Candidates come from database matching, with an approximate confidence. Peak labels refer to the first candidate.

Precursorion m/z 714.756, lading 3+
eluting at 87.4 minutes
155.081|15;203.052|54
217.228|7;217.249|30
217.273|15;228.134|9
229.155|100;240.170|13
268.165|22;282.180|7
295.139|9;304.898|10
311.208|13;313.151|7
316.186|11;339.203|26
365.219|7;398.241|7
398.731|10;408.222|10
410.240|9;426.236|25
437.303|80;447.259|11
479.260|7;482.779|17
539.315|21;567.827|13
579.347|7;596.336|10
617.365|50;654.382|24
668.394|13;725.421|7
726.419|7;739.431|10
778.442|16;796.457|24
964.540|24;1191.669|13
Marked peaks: 229.155 y2 +PL, 316.186 y3 +S, 654.382 y7, 725.421 y8 +A, 668.394 b7, 739.431 b8 +A, 796.457 b9 +G, 964.540 b11 +PA, 1191.669 b14 +LGG, 539.315 y6-H2O, 365.219 b4-H2O, 579.347 b6-H2O, 778.442 b9-H2O, 228.134 internal LGG, 268.165 internal PGI, 282.180 internal PIA, 339.203 internal GPAL, 426.236 internal PGIAS
Possible peptides:
1) TPIATLAAGPALGGILAPGIASPL (90%)
Formula: C99H168N24O28
Share of listed intensity explained: 47%
Neutral mass: 2141.246 Da
Residues the ladder does not order: T1-A7, P10-A11, L12-G14, P18-A21, P23-L24

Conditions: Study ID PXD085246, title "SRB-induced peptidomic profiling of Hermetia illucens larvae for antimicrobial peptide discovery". Species: Hermetia illucens. Sample details: material: whole larvae; time: fifth-instar larvae, 24 h after challenge; treatment: untreated control; extract: 8 M urea lysate, ultrafiltration filtrate (peptides). Peptides analyzed as is, no protease digest. The fragmentation method was HCD, and the measurements were made on Q Exactive HF-X.